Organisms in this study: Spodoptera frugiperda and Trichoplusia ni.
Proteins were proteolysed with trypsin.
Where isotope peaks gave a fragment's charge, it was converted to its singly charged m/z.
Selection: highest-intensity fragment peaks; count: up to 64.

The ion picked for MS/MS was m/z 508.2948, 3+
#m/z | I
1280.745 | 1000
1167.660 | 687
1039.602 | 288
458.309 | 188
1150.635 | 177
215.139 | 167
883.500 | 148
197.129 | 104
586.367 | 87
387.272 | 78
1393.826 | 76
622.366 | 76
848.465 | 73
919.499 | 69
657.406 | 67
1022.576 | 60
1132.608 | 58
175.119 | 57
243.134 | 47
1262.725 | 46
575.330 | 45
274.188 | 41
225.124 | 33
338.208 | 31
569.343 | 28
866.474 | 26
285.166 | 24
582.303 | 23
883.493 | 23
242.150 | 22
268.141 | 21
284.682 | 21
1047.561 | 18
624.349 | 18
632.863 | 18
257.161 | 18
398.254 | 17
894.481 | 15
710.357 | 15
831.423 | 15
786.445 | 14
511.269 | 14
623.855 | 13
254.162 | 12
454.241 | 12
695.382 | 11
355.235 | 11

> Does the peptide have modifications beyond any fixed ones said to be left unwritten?
Nope.

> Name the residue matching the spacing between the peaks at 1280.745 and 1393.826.
The distance between the peaks is 113.081, which fits the residue mass of leucine or isoleucine (L/I), 113.084.

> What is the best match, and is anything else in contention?
ELLQRPEAQAIVR - firm

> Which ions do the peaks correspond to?
175.119 y1; 215.139 a2; 225.124 b2-18; 242.150 int(LQ); 243.134 b2; 254.162 int(RP); 257.161 y2-17; 274.188 y2; 285.166 int(QR); 338.208 b3-18; 355.235 int(LLQ); 387.272 y3; 398.254 int(LQR); 454.241 int(RPEA); 458.309 y4; 569.343 y5-17; 575.330 y10-18^2; 586.367 y5; 622.366 b5-18; 657.406 y6; 786.445 y7; 848.465 b7-18; 866.474 b7; 883.500 y8; 919.499 b8-18; 1022.576 y9-17; 1039.602 y9; 1047.561 b9-18; 1150.635 y10-17; 1167.660 y10; 1262.725 y11-18; 1280.745 y11; 1393.826 y12

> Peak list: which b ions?
b2 and b7.

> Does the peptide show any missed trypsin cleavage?
None were missed.

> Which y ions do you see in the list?
y1, y2, y3, y4, y5, y6, y7, y8, y9, y10, y11 and y12.

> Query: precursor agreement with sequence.
The mass error is -0.1 ppm, as the calculated m/z is 508.2949.